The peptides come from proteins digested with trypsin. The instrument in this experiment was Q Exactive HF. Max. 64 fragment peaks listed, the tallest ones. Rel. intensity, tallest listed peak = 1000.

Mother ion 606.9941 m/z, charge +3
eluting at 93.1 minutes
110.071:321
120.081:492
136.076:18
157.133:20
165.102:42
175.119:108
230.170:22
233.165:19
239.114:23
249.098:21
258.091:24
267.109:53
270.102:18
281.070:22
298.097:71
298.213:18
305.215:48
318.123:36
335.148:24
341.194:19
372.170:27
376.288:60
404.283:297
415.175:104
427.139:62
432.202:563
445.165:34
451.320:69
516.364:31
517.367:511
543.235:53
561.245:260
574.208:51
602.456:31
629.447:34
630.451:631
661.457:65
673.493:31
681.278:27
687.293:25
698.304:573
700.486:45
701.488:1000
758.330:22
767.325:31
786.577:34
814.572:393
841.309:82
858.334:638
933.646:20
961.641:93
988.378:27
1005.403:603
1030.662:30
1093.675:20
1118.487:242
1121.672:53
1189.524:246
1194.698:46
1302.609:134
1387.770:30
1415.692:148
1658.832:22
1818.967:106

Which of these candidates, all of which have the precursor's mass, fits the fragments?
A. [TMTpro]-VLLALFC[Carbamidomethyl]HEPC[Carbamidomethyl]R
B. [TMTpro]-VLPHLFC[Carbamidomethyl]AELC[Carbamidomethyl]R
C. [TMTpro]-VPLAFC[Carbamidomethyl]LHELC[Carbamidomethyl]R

Answer: A, [TMTpro]-VLLALFC[Carbamidomethyl]HEPC[Carbamidomethyl]R. The matched b and y ions number 19 for A, 6 for B and 4 for C.

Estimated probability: 99%
Ion assignments: [(110.071, "imm H"), (120.081, "imm F"), (175.119, "y1"), (239.114, "internal HE-CO"), (249.098, "internal HE-H2O"), (258.091, "internal PC[Carbamidomethyl]"), (267.109, "internal HE"), (270.102, "internal C[Carbamidomethyl]H-CO"), (298.097, "internal C[Carbamidomethyl]H"), (298.213, "internal LLA"), (305.215, "tag ion"), (318.123, "y2-NH3"), (335.148, "y2"), (376.288, "a1"), (404.283, "b1"), (415.175, "y3-NH3"), (427.139, "internal C[Carbamidomethyl]HE"), (432.202, "y3"), (445.165, "internal FC[Carbamidomethyl]H"), (517.367, "b2"), (543.235, "y4-H2O"), (561.245, "y4"), (574.208, "internal FC[Carbamidomethyl]HE"), (602.456, "a3"), (630.451, "b3"), (673.493, "a4"), (681.278, "y5-NH3"), (698.304, "y5"), (701.488, "b4"), (786.577, "a5"), (814.572, "b5"), (841.309, "y6-NH3"), (858.334, "y6"), (933.646, "a6"), (961.641, "b6"), (988.378, "y7-NH3"), (1005.403, "y7"), (1093.675, "a7"), (1118.487, "y8"), (1121.672, "b7"), (1189.524, "y9"), (1302.609, "y10"), (1387.770, "b9"), (1415.692, "y11"), (1818.967, "p")]